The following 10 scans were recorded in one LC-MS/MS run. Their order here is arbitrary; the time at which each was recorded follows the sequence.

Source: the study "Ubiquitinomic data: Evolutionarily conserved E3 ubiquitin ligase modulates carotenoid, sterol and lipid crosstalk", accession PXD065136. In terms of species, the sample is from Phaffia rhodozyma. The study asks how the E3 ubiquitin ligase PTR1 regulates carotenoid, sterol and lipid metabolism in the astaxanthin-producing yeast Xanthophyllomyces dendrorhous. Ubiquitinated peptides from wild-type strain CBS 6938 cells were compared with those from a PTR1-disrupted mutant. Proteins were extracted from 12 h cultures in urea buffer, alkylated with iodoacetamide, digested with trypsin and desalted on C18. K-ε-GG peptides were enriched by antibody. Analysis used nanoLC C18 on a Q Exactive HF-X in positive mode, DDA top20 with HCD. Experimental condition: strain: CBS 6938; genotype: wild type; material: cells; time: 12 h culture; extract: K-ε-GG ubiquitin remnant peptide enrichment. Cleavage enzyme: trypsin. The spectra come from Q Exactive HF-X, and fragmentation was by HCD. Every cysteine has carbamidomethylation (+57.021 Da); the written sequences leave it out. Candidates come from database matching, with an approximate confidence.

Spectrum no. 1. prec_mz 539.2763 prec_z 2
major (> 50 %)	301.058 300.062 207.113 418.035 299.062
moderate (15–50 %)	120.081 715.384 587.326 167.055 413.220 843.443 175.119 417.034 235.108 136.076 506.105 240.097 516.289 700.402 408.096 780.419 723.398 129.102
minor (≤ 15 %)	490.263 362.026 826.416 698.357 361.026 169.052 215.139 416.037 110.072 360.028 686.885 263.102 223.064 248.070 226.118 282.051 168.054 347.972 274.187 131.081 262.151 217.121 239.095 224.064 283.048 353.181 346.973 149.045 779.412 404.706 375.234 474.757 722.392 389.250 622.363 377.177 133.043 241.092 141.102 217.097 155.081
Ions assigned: 207.11 a2, 120.08 imm F, 715.38 y6, 587.33 y5, 843.44 y7, 175.12 y1, 235.11 b2, 516.29 y4, 826.42 y7-NH3, 698.36 y6-NH3, 274.19 y2, 217.10 b2-H2O
Assignment: SFQQANQVR
Estimated confidence: very high, 99%
RT: 20.7 min

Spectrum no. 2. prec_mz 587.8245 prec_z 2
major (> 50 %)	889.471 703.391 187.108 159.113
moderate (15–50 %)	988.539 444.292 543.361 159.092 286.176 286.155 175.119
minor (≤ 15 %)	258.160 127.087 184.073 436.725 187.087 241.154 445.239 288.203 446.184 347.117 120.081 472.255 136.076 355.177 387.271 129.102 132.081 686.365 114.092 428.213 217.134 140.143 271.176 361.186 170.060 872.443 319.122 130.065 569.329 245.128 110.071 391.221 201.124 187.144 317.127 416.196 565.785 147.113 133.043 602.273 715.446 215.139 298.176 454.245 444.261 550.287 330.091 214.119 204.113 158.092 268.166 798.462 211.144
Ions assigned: 889.47 y7, 703.39 y6, 187.11 b2, 159.11 a2, 988.54 y8, 444.29 y4, 543.36 y5, 159.09 imm W, 286.18 b3, 286.16 int(VW), 175.12 y1, 258.16 int(VW-CO), 436.73 y7-NH3 2+, 445.24 y7 2+, 288.20 y2, 446.18 int(VWC), 347.12 int(WC), 472.26 b4, 387.27 y3, 686.37 y6-NH3, 271.18 y2-NH3, 872.44 y7-NH3, 319.12 int(WC-CO), 317.13 int(CVG), 416.20 int(CVGV), 133.04 imm C(cam), 454.25 b4-H2O, 444.26 a4, 158.09 y1-NH3, 268.17 b3-H2O
Assignment: SVVWCVGVLR
Estimated confidence: very high, 99%
RT: 84.3 min

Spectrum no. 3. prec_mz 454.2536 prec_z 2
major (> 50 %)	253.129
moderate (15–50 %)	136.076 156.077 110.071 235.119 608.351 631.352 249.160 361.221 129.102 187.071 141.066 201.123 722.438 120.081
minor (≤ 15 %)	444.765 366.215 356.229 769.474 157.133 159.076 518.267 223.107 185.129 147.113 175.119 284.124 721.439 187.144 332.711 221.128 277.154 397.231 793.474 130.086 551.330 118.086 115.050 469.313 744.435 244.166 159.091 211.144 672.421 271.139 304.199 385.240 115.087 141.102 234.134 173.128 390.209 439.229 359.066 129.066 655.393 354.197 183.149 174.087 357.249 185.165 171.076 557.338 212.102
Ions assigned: 253.13 y2, 156.08 y1, 110.07 imm H, 235.12 y2-H2O, 608.35 y4, 361.22 y5 2+, 187.07 b2, 366.22 y3, 159.08 a2, 721.44 y5, 469.31 int(IK(gg)I)
Assignment: ADIK(gg)IPH
Estimated confidence: very high, 99%
RT: 33.6 min

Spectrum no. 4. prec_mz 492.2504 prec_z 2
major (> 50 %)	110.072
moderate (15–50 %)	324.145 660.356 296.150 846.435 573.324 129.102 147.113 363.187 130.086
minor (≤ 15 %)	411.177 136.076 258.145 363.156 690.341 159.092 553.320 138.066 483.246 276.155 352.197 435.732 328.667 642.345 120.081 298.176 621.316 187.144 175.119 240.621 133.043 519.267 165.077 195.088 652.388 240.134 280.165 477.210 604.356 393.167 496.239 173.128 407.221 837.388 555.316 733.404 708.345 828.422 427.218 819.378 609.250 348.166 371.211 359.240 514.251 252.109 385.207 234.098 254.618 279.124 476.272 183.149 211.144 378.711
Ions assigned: 110.07 imm H, 324.15 b2, 660.36 y6, 296.15 a2, 846.44 y7, 573.32 y5, 129.10 y1-H2O, 147.11 y1, 363.19 y3, 130.09 y1-NH3, 411.18 b3, 258.15 y2-H2O, 690.34 b6-H2O, 159.09 imm W, 483.25 prec-H2O 2+, 276.16 y2, 642.35 y6-H2O, 298.18 int(SPL), 621.32 b5, 280.17 int(SPL-H2O), 393.17 b3-H2O, 837.39 b7, 555.32 y5-H2O, 708.35 b6, 828.42 y7-H2O, 427.22 int(PLSE), 819.38 b7-H2O, 385.21 int(SPLS), 254.62 b4 2+, 476.27 y4, 183.15 int(PL-CO), 211.14 int(PL)
Assignment: HWSPLSEK
Estimated confidence: very high, 99%
RT: 34.6 min

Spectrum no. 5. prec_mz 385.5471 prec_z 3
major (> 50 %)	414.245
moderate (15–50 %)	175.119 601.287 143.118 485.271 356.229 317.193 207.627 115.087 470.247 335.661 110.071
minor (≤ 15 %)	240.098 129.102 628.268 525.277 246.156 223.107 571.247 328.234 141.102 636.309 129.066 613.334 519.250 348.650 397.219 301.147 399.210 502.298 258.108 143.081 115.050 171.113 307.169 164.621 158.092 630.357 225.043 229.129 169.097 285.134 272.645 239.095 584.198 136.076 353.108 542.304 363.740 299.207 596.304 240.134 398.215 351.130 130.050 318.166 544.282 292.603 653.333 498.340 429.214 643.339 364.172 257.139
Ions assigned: 414.25 y4, 175.12 y1, 485.27 b3, 356.23 b2, 317.19 y3, 207.63 y4 2+, 115.09 int(AA-CO), 240.10 int(EQ-H2O), 525.28 y5-NH3, 246.16 y2, 328.23 a2, 141.10 int(PA-CO), 613.33 b4, 397.22 y4-NH3, 258.11 int(EQ), 143.08 int(AA), 307.17 b4 2+, 158.09 y1-NH3, 229.13 y2-NH3, 169.10 int(PA), 542.30 y5, 596.30 b4-NH3, 240.13 int(PAA), 653.33 y6-NH3
Assignment: K(gg)LEQQPAAR
Estimated confidence: very high, 99%
RT: 9.1 min

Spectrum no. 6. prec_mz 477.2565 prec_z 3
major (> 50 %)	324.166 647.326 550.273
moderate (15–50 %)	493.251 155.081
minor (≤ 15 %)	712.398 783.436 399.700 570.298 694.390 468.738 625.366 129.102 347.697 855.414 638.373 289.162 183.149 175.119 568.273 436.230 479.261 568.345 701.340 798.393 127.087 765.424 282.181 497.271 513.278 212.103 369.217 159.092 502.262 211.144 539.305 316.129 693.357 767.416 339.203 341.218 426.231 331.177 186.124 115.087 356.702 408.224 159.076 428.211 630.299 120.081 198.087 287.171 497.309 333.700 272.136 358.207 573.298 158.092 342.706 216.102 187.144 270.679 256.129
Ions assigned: 324.17 y7 2+, 647.33 y7, 550.27 y6, 493.25 y5, 155.08 int(PG), 712.40 b8, 783.44 b9, 694.39 b8-H2O, 625.37 b7, 347.70 b8-H2O 2+, 289.16 y3, 183.15 int(PL-CO), 175.12 y1, 436.23 y4, 568.35 b6, 701.34 y8-NH3, 127.09 int(PG-CO), 765.42 b9-H2O, 282.18 int(PLA), 497.27 int(PLAGSA), 212.10 int(PGG), 211.14 int(PL), 339.20 int(PLAG), 426.23 int(PLAGS), 186.12 int(GK), 356.70 b8 2+, 159.08 b2, 630.30 y7-NH3, 120.08 imm F, 287.17 b3, 497.31 b5, 272.14 y3-NH3, 158.09 y1-NH3, 256.13 int(SAP)
Assignment: TGKPLAGSAPGGFGGR
Estimated confidence: very high, 99%
RT: 34.6 min

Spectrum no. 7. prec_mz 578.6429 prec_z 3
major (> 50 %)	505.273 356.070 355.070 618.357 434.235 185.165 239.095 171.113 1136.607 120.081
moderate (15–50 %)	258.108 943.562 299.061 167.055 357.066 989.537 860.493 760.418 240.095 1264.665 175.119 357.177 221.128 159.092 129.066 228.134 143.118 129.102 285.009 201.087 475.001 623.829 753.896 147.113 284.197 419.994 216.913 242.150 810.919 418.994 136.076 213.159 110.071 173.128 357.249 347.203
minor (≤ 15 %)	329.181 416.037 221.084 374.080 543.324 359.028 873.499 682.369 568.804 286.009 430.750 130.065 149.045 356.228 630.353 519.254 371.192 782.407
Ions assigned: 505.27 y5, 618.36 y6, 434.24 y4, 171.11 b2, 1136.61 y9, 120.08 imm F, 258.11 int(GAE), 989.54 y8, 860.49 y7, 1264.67 y10, 175.12 y1, 357.18 int(EVQ), 143.12 a2, 623.83 y10-H2O 2+, 242.15 b3, 810.92 y14 2+, 347.20 y3, 682.37 y11 2+, 568.80 y9 2+, 430.75 y7 2+, 519.25 int(FEK(gg)), 371.19 b4, 782.41 y13 2+
Assignment: IGAEVQFEK(gg)LASTAR
Estimated confidence: very high, 99%
RT: 75.3 min

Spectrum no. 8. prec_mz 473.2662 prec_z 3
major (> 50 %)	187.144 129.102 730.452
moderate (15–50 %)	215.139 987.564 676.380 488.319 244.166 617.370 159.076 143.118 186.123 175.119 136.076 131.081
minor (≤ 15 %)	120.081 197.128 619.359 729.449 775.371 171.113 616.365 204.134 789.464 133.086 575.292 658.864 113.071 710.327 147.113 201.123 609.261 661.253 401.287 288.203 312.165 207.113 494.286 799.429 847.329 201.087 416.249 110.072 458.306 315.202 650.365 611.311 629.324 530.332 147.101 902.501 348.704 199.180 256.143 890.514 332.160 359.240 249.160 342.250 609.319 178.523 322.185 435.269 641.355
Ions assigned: 987.56 y9, 676.38 y6, 488.32 y4, 159.08 b2, 175.12 y1, 131.08 a2, 619.36 y5, 789.46 y7, 401.29 y3, 288.20 y2, 207.11 b5-H2O 2+, 494.29 y9 2+, 799.43 b9, 611.31 b7-H2O, 629.32 b7, 890.51 y8
Assignment: TGSGKPTLGMSLLR
Estimated confidence: very high, 99%
RT: 65.8 min

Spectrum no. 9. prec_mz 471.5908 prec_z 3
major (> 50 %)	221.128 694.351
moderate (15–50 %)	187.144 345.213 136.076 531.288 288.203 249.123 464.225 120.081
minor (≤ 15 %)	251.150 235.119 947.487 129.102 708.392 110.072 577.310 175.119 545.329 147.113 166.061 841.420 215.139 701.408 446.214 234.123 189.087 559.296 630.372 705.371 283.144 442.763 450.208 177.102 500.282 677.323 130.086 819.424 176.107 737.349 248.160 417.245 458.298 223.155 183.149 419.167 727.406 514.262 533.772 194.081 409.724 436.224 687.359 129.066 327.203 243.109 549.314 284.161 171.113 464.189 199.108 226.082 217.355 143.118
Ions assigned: 345.21 y3, 136.08 imm Y, 464.23 b5, 235.12 b2, 129.10 y1-H2O, 708.39 y6, 110.07 imm H, 577.31 b6, 545.33 y5, 147.11 y1, 446.21 b5-H2O, 559.30 b6-H2O, 705.37 b7, 130.09 y1-NH3, 819.42 y7-NH3, 248.16 y2, 458.30 y4, 409.72 y7-H2O 2+, 687.36 b7-H2O, 327.20 y3-H2O, 549.31 a6
Assignment: HPTAGLQYSLPTK
Estimated confidence: very high, 99%
RT: 51.5 min

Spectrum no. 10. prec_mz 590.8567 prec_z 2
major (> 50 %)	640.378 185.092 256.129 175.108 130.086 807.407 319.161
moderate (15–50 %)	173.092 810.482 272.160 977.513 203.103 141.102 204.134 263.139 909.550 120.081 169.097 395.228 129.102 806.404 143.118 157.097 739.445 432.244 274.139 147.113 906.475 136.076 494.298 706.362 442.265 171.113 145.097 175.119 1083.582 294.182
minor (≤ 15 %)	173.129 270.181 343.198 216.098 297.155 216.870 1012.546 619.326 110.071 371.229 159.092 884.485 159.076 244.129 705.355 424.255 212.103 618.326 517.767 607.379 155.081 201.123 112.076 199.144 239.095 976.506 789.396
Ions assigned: 640.38 y6, 173.09 b2, 810.48 y8, 272.16 b3, 739.45 y7, 442.27 b5, 145.10 a2, 175.12 y1, 270.18 int(AVV), 371.23 b4, 424.26 b5-H2O, 155.08 b2-H2O
Assignment: TAVVAVPALSPR
Estimated confidence: very high, 99%
Likely interfering peptide: PAQNYIVTFK/2 at m/z 590.82, with 147.11 y1, 169.10 b2, 294.18 y2, 297.16 b3, 395.23 y3, 494.30 y4, 607.38 y5, 884.49 y7, 1012.55 y8, 1083.58 y9
RT: 67.2 min